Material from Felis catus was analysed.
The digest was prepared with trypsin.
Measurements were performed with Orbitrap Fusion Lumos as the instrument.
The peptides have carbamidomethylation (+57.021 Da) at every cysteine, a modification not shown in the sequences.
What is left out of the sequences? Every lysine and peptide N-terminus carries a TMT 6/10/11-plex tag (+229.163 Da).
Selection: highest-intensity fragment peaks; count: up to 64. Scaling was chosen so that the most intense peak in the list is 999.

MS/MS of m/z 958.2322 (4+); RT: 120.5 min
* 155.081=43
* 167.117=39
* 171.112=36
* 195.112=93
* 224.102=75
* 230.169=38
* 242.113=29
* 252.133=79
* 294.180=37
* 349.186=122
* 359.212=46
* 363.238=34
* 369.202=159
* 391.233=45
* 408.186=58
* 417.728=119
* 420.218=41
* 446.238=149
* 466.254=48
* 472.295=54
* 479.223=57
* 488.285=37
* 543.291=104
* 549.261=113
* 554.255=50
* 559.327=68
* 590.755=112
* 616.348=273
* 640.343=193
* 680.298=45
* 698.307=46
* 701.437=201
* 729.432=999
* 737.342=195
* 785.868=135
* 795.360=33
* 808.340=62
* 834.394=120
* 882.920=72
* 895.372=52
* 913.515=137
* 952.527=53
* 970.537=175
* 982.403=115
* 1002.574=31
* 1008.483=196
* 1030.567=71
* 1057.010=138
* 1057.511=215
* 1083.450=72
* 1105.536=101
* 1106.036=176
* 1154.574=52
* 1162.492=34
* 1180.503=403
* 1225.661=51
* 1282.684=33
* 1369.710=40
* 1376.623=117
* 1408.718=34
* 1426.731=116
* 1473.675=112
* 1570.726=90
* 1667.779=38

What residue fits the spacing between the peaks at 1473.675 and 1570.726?
The spacing comes out at 97.051. That corresponds to proline (P), residue mass 97.053.

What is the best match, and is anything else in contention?
ELSGLPSGPSAGSGPPPPPPGPPPPPVPTSSGSDESASR, probability 0.99

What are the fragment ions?
155.081 int GP; 167.117 int PP-CO; 171.112 int GL; 195.112 int PP; 224.102 int PSG-H2O; 230.169 tag ion; 242.113 int PSG; 252.133 int GPP; 294.180 int PPV; 349.186 int GPPP; 359.212 b1; 391.233 int PPPV; 420.218 y4; 446.238 int PPPPG; 472.295 b2; 488.285 int PPPPV; 543.291 int PPPPPG; 549.261 y5; 559.327 b3; 590.755 y12^2; 616.348 b4; 680.298 y14-NH3^2; 701.437 a5; 729.432 b5; 737.342 y15^2; 785.868 y16^2; 808.340 y8; 834.394 y17^2; 882.920 y18^2; 895.372 y9; 913.515 b7; 952.527 b8-H2O; 970.537 b8; 982.403 y10; 1008.483 y21^2; 1057.010 y22^2; 1057.511 y22^2+i; 1083.450 y11; 1105.536 y23^2; 1106.036 y23^2+i; 1162.492 y12-H2O; 1180.503 y12; 1225.661 b11; 1282.684 b12; 1369.710 b13; 1376.623 y14; 1408.718 b14-H2O; 1426.731 b14; 1473.675 y15; 1570.726 y16; 1667.779 y17

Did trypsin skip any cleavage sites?
No, none.